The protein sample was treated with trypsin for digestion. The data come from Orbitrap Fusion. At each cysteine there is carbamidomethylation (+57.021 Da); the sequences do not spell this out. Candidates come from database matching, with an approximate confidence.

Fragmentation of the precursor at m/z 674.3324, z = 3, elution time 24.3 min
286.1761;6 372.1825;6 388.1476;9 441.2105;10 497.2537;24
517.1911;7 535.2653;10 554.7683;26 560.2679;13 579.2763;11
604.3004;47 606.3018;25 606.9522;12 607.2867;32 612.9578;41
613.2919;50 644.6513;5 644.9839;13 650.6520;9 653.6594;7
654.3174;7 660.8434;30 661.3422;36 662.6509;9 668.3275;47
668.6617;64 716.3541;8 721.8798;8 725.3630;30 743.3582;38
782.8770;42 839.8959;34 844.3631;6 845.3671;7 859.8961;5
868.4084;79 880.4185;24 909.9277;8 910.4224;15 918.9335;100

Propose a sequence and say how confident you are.
ALTGNDEIVDIHHAGTAMR
Est. probability: 99%

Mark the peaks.
918.93 = y17++; 868.41 = y16++; 668.66 = p-NH3+++; 613.29 = y17+++ iso1; 668.33 = p-H2O+++; 604.30 = y11++; 782.88 = y14++; 612.96 = y17+++; 743.36 = y7; 661.34 = y12++ iso1; 839.90 = y15++; 725.36 = y13++; 660.84 = y12++; 554.77 = y10++; 606.30 = y6; 497.25 = y9++; 880.42 = y8; 910.42 = y17-NH3++; 579.28 = y16+++; 535.27 = y5; 650.65 = y18+++; 388.15 = int TGND; 909.93 = y17-H2O++; 716.35 = y13-H2O++; 372.18 = y7++; 286.18 = b3; 859.90 = y16-NH3++